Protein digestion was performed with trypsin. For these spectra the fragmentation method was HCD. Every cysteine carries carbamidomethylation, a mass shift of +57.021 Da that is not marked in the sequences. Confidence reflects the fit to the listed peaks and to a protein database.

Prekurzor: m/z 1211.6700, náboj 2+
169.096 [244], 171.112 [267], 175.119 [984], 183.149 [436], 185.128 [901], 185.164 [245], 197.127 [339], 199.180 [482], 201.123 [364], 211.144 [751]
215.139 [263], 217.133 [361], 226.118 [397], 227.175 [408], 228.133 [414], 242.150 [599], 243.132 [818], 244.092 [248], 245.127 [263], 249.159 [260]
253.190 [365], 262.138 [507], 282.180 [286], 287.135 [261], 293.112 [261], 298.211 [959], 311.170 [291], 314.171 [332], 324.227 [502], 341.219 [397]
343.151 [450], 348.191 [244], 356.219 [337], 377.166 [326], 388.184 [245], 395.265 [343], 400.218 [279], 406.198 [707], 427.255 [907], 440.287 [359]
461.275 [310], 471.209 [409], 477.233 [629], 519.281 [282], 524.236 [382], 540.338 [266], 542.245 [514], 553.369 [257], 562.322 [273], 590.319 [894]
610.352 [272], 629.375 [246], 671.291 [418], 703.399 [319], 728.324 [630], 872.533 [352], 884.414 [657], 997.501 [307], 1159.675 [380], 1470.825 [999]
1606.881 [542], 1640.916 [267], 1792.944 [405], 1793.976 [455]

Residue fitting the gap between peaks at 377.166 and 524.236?
The match is phenylalanine (F): gap 147.070, residue mass 147.068.

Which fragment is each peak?
185.128	b2
262.138	y2
287.135	int(ASQ)
298.211	b3
324.227	int(IPL)
356.219	int(IIE)
377.166	y3
388.184	int(IEY-18)
395.265	int(PLLA)
400.218	int(LASQ)
406.198	int(IEY)
427.255	int(AIIE)
519.281	int(IIEY)
524.236	y4
540.338	b5
610.352	int(PLLASQ)
703.399	b6
728.324	y6
884.414	y8
997.501	y9

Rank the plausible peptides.
LAIIEYIPLLASQLGVGFFDDK, probability 98%